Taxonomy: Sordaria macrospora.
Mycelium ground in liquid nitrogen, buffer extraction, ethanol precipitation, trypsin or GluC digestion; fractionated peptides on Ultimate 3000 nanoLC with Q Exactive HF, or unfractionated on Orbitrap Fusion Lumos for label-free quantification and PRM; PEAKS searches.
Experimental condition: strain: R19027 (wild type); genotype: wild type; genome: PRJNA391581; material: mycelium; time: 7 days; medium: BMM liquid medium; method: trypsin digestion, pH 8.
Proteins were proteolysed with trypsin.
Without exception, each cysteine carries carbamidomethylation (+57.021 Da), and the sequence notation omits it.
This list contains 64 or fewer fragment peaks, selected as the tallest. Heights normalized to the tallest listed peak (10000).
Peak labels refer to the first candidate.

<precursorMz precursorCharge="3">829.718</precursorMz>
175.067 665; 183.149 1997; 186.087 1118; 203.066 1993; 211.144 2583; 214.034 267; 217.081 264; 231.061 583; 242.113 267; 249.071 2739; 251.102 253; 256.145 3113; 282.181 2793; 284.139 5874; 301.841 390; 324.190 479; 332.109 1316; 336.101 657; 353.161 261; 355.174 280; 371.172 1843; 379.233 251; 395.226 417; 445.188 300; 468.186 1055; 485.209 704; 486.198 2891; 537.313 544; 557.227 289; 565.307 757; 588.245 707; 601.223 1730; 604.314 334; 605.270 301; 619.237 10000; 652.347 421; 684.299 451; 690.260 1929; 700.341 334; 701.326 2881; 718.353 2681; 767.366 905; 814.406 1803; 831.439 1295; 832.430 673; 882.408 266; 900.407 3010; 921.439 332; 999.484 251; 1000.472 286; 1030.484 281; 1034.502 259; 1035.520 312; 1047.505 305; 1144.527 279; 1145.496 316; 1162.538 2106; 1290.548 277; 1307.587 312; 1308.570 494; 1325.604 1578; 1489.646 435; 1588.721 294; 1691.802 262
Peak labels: 249.07 y2 +DD; 336.10 y3 +S; 619.24 y5 +PW; 690.26 y6 +A; 900.41 y8 +PL; 999.48 y9 +V; 186.09 b2 +NA; 605.27 b6; 718.35 b7 +I; 831.44 b8 +I; 1047.51 b10 +SE; 1162.54 b11 +D; 1325.60 b12 +Y; 231.06 y2-H2O; 601.22 y5-H2O; 882.41 y8-H2O; 588.25 b6-NH3; 700.34 b7-H2O; 701.33 b7-NH3; 814.41 b8-NH3; 1030.48 b10-NH3; 1144.53 b11-H2O; 1145.50 b11-NH3; 1307.59 b12-H2O; 1308.57 b12-NH3; 183.15 int PL-CO; 203.07 int SD; 211.14 int PL; 217.08 int SE; 256.15 int PW-CO; 282.18 int PLA; 284.14 int PW; 332.11 int SED; 353.16 int PWS-H2O; 355.17 int APW; 371.17 int PWS; 379.23 int PLAP; 486.20 int PWSD; 652.35 int PLAPWS
Proposed sequence: NAGFTNIISEDYYVPLAPWSDD (0.99)
Theoretical neutral mass: 2486.1278 Da
Bonds covered: 13 of 21
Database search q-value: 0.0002
Organism: Sordaria macrospora
Order not shown by the fragments: N1-A2, G3-N6, S9-E10, P15-L16, P18-W19